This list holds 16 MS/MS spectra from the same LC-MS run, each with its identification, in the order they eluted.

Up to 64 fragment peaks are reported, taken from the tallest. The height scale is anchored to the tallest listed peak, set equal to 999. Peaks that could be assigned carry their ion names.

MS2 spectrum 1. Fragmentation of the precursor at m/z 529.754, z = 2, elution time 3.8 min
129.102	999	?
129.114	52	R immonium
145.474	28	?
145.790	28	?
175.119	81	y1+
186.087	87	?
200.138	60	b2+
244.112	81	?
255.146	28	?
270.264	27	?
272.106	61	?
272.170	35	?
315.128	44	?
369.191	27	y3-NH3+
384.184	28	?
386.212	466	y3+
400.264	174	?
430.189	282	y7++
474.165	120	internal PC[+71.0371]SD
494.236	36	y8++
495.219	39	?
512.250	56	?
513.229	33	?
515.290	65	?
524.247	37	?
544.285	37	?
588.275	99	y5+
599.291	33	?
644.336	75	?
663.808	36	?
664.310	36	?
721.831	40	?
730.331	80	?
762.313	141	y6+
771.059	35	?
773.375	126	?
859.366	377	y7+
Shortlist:
1. AKPC[+71.0371]SDPNR, probable

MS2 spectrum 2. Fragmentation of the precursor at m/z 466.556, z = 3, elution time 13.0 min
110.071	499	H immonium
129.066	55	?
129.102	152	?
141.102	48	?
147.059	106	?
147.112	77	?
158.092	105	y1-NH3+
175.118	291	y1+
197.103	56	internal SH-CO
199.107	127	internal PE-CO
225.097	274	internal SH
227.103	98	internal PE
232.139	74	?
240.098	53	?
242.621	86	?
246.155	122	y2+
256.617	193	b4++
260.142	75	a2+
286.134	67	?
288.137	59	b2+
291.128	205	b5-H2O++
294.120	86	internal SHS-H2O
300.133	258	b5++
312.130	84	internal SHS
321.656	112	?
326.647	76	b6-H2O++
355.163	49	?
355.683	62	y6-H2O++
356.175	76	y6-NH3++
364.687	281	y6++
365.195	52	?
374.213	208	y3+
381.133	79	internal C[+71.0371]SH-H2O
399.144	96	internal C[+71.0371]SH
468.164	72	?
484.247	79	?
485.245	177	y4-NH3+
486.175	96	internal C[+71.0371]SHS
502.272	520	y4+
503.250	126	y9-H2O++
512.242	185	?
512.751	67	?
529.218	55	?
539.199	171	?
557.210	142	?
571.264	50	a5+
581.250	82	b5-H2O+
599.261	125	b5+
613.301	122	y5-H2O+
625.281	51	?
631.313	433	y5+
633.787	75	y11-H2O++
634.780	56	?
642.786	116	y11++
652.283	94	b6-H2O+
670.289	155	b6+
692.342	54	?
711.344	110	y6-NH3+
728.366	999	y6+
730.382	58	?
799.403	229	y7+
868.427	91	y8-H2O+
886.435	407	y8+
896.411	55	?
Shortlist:
1. IC[+71.0371]SHSAPEQQAR, probable

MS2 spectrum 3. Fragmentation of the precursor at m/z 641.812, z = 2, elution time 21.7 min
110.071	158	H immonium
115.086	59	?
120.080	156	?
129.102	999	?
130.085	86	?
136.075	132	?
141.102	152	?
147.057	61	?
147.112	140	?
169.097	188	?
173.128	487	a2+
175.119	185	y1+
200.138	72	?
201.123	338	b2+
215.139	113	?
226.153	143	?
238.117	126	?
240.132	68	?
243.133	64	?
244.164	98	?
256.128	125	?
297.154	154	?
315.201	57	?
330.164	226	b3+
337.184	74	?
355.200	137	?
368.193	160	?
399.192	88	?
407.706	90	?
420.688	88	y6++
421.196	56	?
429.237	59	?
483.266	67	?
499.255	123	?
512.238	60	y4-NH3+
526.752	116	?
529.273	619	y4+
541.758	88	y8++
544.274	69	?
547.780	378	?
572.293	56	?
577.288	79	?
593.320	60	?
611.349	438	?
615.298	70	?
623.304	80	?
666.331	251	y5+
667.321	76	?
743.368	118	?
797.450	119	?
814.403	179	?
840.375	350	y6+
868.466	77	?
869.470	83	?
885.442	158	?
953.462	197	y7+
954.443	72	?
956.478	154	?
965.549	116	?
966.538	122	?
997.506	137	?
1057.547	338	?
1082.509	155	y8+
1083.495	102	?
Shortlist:
1. SLEIC[+71.0371]HPQER, probable

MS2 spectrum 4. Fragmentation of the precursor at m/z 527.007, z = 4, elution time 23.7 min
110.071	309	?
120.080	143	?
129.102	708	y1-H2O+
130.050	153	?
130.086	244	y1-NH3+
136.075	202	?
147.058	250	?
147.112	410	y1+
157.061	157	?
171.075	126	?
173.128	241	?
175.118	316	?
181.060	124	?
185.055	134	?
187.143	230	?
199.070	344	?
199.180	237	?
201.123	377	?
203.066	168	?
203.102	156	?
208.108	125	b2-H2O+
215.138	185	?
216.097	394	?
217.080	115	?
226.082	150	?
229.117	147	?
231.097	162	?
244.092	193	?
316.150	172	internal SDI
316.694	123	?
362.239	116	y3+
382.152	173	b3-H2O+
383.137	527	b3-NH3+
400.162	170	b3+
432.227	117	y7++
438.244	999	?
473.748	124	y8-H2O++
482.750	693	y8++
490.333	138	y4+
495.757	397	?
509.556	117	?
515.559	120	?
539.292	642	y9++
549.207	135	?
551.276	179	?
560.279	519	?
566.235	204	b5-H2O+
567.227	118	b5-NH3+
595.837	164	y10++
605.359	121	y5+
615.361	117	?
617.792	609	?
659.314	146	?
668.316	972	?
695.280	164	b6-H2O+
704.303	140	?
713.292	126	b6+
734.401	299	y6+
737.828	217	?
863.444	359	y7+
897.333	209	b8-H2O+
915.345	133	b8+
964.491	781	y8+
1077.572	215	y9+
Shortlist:
1. QPC[+71.0371]PSESDIITEEDKSKK, probable

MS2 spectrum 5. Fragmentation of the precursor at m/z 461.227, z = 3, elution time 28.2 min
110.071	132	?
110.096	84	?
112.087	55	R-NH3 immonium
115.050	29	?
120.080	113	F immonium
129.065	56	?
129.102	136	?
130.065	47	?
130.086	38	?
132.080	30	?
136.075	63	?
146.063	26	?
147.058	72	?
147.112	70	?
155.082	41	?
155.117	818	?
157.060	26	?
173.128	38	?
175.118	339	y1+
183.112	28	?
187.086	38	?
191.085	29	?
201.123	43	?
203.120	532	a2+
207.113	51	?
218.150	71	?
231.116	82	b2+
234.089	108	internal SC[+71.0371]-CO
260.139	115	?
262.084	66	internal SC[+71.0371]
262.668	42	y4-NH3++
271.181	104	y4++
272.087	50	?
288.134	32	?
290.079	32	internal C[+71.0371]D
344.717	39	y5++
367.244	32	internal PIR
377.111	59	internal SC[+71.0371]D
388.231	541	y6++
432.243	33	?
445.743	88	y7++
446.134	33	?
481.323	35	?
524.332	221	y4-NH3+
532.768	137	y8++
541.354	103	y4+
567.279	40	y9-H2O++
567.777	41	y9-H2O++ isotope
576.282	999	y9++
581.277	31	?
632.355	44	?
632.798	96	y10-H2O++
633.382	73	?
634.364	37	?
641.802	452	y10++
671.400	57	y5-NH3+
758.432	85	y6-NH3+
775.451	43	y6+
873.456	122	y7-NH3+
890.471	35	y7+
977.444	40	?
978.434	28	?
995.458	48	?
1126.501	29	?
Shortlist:
1. VMSC[+71.0371]DSFPIRR, probable

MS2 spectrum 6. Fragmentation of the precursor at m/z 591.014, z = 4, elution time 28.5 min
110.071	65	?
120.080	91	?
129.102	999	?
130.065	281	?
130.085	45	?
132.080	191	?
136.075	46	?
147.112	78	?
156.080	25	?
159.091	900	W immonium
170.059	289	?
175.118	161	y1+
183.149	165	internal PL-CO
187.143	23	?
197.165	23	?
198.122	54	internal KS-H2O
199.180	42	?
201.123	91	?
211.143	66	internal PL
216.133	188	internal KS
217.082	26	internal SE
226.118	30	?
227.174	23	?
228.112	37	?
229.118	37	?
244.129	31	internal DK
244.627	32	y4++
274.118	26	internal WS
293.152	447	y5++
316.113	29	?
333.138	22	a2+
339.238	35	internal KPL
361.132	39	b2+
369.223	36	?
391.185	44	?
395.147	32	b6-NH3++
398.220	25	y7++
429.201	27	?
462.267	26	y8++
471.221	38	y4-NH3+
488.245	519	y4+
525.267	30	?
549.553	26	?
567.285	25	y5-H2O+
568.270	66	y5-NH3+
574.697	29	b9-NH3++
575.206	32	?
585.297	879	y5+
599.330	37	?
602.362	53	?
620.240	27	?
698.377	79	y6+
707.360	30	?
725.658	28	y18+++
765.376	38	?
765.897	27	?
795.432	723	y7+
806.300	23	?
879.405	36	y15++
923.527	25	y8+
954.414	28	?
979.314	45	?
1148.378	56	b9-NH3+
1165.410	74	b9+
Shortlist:
1. WC[+71.0371]DKSDEDDWSKPLPPSER, probable

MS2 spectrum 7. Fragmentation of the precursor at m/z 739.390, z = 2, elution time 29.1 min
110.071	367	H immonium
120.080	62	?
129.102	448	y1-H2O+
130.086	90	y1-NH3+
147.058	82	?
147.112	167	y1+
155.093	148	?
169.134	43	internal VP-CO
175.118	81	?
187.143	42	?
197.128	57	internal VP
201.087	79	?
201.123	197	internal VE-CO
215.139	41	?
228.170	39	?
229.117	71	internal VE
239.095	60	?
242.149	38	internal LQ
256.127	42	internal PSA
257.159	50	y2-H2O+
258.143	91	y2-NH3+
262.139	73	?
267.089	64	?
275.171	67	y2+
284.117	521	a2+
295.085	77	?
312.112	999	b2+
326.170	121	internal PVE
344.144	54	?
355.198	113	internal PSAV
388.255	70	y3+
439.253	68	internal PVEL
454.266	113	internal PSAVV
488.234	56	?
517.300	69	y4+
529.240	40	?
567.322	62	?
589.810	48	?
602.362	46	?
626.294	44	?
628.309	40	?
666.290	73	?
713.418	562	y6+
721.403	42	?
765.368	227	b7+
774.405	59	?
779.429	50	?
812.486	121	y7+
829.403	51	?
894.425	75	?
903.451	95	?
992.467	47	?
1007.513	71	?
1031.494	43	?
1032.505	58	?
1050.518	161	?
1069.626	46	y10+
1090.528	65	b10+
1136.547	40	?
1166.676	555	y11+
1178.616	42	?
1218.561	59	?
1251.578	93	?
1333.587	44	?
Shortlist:
1. HC[+71.0371]PSAVVPVELQK, probable

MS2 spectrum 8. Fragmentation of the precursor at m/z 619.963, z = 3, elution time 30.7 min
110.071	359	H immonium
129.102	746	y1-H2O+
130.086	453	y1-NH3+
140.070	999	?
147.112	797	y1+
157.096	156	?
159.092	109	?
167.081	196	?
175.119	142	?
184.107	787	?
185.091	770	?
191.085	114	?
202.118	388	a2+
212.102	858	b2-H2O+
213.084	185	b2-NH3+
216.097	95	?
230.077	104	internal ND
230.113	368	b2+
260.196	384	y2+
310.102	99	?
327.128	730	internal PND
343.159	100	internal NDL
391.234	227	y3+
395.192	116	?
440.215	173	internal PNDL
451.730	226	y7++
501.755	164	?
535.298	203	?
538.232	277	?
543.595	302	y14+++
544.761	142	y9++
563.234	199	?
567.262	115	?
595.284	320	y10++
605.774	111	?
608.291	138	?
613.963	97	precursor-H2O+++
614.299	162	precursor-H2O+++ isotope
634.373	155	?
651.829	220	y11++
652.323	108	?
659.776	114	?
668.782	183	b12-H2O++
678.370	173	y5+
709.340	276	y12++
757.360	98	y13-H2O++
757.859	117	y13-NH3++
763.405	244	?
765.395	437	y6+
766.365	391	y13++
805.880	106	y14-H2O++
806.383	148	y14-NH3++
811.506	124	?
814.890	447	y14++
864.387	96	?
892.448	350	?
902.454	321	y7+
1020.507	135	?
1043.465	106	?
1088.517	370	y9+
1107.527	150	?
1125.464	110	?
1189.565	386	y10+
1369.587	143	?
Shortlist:
1. QTPNDLTGEHSC[+71.0371]IMLK, probable
Looks chimeric with: MSQEEVNVFR (2+, m/z 619.79): y1+ 175.119, y4+ 535.298, y6+ 763.405, y7+ 892.448, y8+ 1020.507

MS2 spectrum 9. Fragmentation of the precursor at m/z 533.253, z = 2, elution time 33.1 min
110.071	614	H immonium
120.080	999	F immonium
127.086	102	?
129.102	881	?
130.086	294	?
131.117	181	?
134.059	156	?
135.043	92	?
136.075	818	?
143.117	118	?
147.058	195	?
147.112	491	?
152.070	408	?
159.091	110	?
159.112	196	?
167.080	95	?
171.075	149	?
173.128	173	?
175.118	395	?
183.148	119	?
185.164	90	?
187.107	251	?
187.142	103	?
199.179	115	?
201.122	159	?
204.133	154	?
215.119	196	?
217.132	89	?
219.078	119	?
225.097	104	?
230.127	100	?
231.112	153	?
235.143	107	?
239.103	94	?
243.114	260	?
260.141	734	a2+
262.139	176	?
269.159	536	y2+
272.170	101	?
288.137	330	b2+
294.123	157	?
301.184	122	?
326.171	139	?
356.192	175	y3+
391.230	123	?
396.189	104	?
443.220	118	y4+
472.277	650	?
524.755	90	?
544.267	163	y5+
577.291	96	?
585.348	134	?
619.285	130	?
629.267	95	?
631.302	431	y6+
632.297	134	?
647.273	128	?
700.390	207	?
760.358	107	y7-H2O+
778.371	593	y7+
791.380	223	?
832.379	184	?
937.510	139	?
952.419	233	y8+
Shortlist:
1. LC[+71.0371]FSTSSHL, probable

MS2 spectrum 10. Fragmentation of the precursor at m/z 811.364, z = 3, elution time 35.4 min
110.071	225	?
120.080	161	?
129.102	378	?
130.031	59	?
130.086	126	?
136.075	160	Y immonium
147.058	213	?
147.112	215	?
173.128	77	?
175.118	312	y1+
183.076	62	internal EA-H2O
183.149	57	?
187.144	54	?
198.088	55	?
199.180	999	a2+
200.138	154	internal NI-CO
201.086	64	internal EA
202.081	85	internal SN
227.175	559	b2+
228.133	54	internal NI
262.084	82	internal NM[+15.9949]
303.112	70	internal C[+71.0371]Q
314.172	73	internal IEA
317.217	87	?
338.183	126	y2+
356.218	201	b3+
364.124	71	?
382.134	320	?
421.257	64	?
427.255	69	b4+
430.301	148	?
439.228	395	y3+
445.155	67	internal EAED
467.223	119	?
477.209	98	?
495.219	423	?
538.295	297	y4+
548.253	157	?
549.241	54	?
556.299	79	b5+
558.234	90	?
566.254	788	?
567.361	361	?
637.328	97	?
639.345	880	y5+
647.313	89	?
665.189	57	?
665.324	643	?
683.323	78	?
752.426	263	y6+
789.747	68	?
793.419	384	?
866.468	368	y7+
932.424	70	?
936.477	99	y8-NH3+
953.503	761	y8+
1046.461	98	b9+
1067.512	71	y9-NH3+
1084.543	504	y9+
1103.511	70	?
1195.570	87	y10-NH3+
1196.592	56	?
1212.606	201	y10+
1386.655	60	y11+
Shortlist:
1. LIEAEDNM[+15.9949]NC[+71.0371]QMSNITVTYR, probable

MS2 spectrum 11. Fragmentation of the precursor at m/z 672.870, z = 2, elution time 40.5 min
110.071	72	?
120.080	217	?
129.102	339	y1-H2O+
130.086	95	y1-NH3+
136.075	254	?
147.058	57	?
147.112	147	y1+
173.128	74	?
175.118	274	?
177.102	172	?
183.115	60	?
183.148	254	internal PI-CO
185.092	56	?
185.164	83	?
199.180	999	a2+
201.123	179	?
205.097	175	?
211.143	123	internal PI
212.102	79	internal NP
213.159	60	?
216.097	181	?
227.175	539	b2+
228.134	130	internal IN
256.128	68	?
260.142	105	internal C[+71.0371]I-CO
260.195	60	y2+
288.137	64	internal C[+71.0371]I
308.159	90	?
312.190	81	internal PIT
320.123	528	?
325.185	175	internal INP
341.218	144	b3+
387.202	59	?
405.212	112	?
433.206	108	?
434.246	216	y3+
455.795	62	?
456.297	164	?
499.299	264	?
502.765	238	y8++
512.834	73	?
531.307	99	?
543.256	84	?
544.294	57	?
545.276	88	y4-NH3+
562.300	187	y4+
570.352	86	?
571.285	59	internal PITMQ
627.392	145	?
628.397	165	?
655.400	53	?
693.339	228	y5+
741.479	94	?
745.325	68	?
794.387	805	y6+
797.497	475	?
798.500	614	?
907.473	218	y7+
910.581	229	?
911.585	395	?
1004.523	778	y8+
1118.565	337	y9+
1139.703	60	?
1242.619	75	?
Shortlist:
1. IINPITMQC[+71.0371]IK, probable
Looks chimeric with: GFDILGIKPVQR (2+, m/z 671.89): y1+ 175.118, b2+ 205.097, b3+ 320.123, b4+ 433.206, y4+ 499.299, y5+ 627.392, y7+ 797.497, y8+ 910.581

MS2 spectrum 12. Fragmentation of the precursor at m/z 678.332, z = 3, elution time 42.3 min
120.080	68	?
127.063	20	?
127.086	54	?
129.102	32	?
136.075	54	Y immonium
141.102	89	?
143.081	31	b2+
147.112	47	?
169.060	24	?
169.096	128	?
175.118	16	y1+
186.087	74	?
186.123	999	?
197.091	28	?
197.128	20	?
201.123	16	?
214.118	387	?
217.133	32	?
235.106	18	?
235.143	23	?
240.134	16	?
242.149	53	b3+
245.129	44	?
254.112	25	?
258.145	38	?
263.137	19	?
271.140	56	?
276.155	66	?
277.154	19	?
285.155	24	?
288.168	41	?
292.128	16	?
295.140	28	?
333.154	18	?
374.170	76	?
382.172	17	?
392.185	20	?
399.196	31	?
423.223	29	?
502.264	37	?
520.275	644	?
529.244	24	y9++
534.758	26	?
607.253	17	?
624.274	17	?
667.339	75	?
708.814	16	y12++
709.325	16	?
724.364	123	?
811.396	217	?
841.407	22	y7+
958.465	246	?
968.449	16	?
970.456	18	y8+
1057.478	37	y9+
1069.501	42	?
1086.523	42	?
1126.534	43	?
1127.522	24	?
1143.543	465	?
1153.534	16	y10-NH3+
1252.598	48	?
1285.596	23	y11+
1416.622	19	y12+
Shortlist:
1. AAVLYVMDLSEQC[+71.0371]GHGLR, probable
Looks chimeric with: NVGQFSGFPFEK (2+, m/z 678.83): y1+ 147.112, b2+ 214.118, b3+ 271.140, y2+ 276.155, b4+ 399.196, y3+ 423.223, y4+ 520.275, y5+ 667.339, y6+ 724.364, y7+ 811.396, y8+ 958.465, y9+ 1086.523, y10+ 1143.543

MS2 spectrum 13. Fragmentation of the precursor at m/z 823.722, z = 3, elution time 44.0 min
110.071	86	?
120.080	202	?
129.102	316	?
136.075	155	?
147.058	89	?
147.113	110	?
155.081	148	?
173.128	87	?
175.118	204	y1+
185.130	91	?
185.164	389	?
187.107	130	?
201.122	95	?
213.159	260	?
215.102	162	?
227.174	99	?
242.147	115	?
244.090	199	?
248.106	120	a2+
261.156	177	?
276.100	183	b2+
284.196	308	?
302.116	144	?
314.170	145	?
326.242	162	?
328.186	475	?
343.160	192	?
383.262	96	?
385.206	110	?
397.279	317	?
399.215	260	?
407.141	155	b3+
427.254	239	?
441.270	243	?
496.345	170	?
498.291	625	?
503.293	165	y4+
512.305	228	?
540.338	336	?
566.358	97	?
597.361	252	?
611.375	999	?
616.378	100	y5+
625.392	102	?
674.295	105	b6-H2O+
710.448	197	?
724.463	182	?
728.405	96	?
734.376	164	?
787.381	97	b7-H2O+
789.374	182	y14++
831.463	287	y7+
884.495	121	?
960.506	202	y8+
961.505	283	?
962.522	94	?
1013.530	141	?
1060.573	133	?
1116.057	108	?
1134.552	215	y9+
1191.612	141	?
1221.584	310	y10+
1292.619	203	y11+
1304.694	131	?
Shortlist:
1. TC[+71.0371]MIATISPGMASC[+71.0371]ENTLNTLR, probable

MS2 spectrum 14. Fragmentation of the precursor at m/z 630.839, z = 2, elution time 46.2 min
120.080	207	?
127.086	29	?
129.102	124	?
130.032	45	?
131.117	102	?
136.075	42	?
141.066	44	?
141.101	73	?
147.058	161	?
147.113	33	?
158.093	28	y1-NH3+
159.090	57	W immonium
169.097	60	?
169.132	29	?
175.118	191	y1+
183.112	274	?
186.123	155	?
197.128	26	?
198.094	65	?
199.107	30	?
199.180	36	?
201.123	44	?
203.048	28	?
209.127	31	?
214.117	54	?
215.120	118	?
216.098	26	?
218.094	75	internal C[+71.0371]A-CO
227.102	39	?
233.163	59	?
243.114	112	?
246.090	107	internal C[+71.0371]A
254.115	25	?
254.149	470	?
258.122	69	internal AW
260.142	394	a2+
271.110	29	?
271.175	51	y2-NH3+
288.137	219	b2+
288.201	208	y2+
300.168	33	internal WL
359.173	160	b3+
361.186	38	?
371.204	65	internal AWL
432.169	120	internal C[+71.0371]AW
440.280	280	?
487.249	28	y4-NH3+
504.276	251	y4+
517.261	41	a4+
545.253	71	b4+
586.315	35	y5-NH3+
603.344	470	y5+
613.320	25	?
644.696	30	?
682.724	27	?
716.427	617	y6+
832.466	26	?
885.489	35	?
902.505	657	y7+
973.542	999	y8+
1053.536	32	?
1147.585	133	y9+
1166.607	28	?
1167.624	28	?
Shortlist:
1. LC[+71.0371]AWLVSELR, probable

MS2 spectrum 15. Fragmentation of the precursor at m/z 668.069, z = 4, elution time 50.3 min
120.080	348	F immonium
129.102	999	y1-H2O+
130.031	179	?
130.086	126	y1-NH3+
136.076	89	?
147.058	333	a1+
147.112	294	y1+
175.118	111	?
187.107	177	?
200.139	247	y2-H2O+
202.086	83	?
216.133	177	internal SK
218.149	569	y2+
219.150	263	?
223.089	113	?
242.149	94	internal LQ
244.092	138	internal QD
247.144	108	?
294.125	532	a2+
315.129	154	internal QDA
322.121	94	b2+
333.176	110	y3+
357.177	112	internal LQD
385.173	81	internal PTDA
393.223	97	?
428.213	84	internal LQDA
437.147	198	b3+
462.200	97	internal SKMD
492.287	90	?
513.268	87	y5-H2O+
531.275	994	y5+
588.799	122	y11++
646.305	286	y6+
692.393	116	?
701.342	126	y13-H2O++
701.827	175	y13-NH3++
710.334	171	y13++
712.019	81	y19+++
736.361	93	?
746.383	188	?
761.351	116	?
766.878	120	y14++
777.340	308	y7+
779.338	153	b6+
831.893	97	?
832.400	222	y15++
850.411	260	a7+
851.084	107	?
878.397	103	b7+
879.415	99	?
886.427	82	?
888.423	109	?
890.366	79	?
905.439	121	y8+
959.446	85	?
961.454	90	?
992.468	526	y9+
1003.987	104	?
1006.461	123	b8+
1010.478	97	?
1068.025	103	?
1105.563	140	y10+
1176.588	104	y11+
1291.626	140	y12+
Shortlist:
1. C[+71.0371]FDVKDVQMLQDAISKMDPTDAK, probable

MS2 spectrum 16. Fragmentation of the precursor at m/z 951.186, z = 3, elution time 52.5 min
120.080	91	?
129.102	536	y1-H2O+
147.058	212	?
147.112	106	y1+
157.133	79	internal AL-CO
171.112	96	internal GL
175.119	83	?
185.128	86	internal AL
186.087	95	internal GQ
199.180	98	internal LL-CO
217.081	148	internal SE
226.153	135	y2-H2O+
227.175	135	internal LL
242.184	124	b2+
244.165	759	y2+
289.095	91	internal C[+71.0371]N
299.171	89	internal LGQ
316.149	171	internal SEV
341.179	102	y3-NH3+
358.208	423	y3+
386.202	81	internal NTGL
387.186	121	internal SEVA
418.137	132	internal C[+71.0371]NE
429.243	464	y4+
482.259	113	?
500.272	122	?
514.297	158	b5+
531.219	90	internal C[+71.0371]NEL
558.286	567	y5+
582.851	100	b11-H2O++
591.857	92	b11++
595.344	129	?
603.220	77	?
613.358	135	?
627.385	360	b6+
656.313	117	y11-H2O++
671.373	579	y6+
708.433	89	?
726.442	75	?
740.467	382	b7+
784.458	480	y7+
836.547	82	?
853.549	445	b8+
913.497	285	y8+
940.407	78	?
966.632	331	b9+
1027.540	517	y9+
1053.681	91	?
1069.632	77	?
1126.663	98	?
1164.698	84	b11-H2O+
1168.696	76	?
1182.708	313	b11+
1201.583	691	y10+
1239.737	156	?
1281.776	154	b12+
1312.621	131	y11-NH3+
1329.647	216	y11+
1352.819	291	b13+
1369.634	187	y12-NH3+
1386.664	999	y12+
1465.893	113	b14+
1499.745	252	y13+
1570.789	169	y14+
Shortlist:
1. LKNTGLLLLSEVALGQC[+71.0371]NELLEANPK, probable

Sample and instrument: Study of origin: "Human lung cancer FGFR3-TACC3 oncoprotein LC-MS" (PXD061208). The sample comes from Homo sapiens. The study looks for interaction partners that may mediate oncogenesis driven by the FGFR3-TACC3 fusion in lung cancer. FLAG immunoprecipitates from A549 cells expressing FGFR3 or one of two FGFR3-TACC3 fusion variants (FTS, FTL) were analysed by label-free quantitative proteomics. Conditions of this sample: strain: A549; material: cell lysate immunoprecipitate; genotype: FGFR3 overexpression; extract: anti-FLAG immunoprecipitation. Enzyme used for proteolysis: trypsin. MS/MS on Orbitrap Exploris 480, fragmentation by HCD.